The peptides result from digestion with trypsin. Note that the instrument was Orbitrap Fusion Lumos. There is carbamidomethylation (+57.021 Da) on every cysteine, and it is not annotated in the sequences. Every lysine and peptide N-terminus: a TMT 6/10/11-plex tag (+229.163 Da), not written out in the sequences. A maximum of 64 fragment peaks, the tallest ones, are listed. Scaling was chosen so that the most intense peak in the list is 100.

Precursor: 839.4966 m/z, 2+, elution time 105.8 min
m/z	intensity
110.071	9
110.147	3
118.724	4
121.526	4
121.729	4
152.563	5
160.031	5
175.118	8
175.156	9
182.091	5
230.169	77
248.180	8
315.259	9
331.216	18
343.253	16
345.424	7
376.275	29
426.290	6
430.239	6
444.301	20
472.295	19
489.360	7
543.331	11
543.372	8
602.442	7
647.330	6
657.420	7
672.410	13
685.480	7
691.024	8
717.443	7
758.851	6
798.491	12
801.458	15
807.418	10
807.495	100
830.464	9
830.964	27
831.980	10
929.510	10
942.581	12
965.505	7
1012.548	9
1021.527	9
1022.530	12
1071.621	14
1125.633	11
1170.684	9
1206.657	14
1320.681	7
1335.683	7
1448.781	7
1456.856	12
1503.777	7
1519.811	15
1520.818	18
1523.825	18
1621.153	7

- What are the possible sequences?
  TIVEEQM(+15.99)ILK (very strong)

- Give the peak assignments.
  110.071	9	unassigned
110.147	3	unassigned
118.724	4	unassigned
121.526	4	unassigned
121.729	4	unassigned
152.563	5	unassigned
160.031	5	unassigned
175.118	8	unassigned
175.156	9	unassigned
182.091	5	unassigned
230.169	77	intact tag
248.180	8	unassigned
315.259	9	unassigned
331.216	18	b1
343.253	16	unassigned
345.424	7	unassigned
376.275	29	y1
426.290	6	b2-H2O
430.239	6	unassigned
444.301	20	b2
472.295	19	unassigned
489.360	7	y2
543.331	11	unassigned
543.372	8	b3
602.442	7	y3
647.330	6	unassigned
657.420	7	unassigned
672.410	13	b4
685.480	7	y4-CH4SO
691.024	8	unassigned
717.443	7	unassigned
758.851	6	unassigned
798.491	12	unassigned
801.458	15	b5
807.418	10	unassigned
807.495	100	p-CH4SO++
830.464	9	unassigned
830.964	27	unassigned
831.980	10	unassigned
929.510	10	b6
942.581	12	y6-CH4SO
965.505	7	unassigned
1012.548	9	b7-CH4SO
1021.527	9	unassigned
1022.530	12	unassigned
1071.621	14	y7-CH4SO
1125.633	11	b8-CH4SO
1170.684	9	y8-CH4SO
1206.657	14	unassigned
1320.681	7	unassigned
1335.683	7	unassigned
1448.781	7	unassigned
1456.856	12	unassigned
1503.777	7	unassigned
1519.811	15	unassigned
1520.818	18	unassigned
1523.825	18	unassigned
1621.153	7	unassigned

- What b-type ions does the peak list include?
  b1, b2, b3, b4, b5 and b6.

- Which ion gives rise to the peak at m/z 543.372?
  mz=543.372; ion=b3; description=the first 3 residues (TIV), charge 1+